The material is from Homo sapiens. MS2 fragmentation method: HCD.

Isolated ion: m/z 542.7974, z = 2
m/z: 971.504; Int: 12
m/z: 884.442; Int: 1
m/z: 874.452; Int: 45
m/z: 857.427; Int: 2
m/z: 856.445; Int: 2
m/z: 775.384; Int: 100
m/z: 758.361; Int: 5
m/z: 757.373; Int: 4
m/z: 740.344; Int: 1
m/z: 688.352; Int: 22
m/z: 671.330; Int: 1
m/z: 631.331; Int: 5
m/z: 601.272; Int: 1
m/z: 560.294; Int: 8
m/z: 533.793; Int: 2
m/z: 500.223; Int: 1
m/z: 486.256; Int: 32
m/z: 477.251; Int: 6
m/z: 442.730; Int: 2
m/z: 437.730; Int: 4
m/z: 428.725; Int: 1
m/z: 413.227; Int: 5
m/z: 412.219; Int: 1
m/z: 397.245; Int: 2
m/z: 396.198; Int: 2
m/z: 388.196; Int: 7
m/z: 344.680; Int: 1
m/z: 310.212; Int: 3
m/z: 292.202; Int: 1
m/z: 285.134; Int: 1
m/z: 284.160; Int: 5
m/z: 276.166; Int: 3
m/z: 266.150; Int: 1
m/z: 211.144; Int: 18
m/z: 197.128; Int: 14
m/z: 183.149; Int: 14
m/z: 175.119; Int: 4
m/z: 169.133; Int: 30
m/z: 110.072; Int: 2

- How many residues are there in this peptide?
  A total of 10 residues.

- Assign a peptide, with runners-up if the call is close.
  LPVSGAFHTR (almost certain)

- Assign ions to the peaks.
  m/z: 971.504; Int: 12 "y9"
m/z: 884.442; Int: 1 "?"
m/z: 874.452; Int: 45 "y8"
m/z: 857.427; Int: 2 "y8-NH3"
m/z: 856.445; Int: 2 "y8-H2O"
m/z: 775.384; Int: 100 "y7"
m/z: 758.361; Int: 5 "y7-NH3"
m/z: 757.373; Int: 4 "y7-H2O"
m/z: 740.344; Int: 1 "?"
m/z: 688.352; Int: 22 "y6"
m/z: 671.330; Int: 1 "y6-NH3"
m/z: 631.331; Int: 5 "y5"
m/z: 601.272; Int: 1 "?"
m/z: 560.294; Int: 8 "y4"
m/z: 533.793; Int: 2 "precursor-H2O^2"
m/z: 500.223; Int: 1 "?"
m/z: 486.256; Int: 32 "y9^2"
m/z: 477.251; Int: 6 "y9-H2O^2"
m/z: 442.730; Int: 2 "?"
m/z: 437.730; Int: 4 "y8^2"
m/z: 428.725; Int: 1 "y8-H2O^2"
m/z: 413.227; Int: 5 "y3"
m/z: 412.219; Int: 1 "int PVSGA"
m/z: 397.245; Int: 2 "b4"
m/z: 396.198; Int: 2 "y3-NH3"
m/z: 388.196; Int: 7 "y7^2"
m/z: 344.680; Int: 1 "y6^2"
m/z: 310.212; Int: 3 "b3"
m/z: 292.202; Int: 1 "b3-H2O"
m/z: 285.134; Int: 1 "int FH"
m/z: 284.160; Int: 5 "int PVS"
m/z: 276.166; Int: 3 "y2"
m/z: 266.150; Int: 1 "int PVS-H2O"
m/z: 211.144; Int: 18 "b2"
m/z: 197.128; Int: 14 "int PV"
m/z: 183.149; Int: 14 "a2"
m/z: 175.119; Int: 4 "y1"
m/z: 169.133; Int: 30 "int PV-CO"
m/z: 110.072; Int: 2 "imm. H"